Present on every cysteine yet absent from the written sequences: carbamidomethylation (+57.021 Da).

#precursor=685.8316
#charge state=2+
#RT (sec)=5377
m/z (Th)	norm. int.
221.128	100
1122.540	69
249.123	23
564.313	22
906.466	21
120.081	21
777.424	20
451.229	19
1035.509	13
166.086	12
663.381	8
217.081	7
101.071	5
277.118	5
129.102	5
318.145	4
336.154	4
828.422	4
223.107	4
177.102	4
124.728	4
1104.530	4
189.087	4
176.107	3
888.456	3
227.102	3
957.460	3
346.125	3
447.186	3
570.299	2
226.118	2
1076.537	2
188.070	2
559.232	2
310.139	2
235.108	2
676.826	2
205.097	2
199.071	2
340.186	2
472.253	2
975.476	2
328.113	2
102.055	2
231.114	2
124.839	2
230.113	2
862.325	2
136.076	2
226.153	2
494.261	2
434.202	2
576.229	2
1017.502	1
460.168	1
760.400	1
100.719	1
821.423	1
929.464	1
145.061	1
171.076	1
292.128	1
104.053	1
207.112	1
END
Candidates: {"TFSEENVIREF": 0.99}
Calculated mass: 1369.6514 Da; Share of listed intensity explained: 84%; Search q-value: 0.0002; Protein: Thioredoxin-related transmembrane protein 2 (TMX2, Q9Y320); Neutral mass: 1369.649 Da; Order not fixed by the main ion series: T1-F2
Labelled peaks:
a2 221.128
y9 1122.540
b2 249.123
y4 564.313
y7 906.466
imm(F) 120.081
y6 777.424
y3 451.229
y8 1035.509
y1 166.086
y5 663.381
internal SE 217.081
y2-H2O 277.118
b3-H2O 318.145
b3 336.154
y9-H2O 1104.530
internal SE-CO 189.087
y7-H2O 888.456
internal SEE 346.125
b4-H2O 447.186
b9 1076.537
internal FS 235.108
precursor-H2O^2 676.826
internal SE-H2O 199.071
internal SEE-H2O 328.113
imm(E) 102.055
b2-H2O 231.114
y3-NH3 434.202
b5-H2O 576.229
y8-H2O 1017.502
internal SEEN 460.168
y6-NH3 760.400
internal FS-CO 207.112

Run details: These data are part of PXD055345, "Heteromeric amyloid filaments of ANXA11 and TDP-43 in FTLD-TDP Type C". Sample source (organism): Homo sapiens. Conditions of this sample: material: prefrontal cortex, sarkosyl-insoluble filament extract; clinical group: FTLD-TDP type C; extract: sarkosyl-insoluble, chymotrypsin digest; fraction: 2. Proteins were cut into peptides with chymotrypsin. The measurements used Q Exactive Plus as the mass spectrometer and HCD for fragmentation.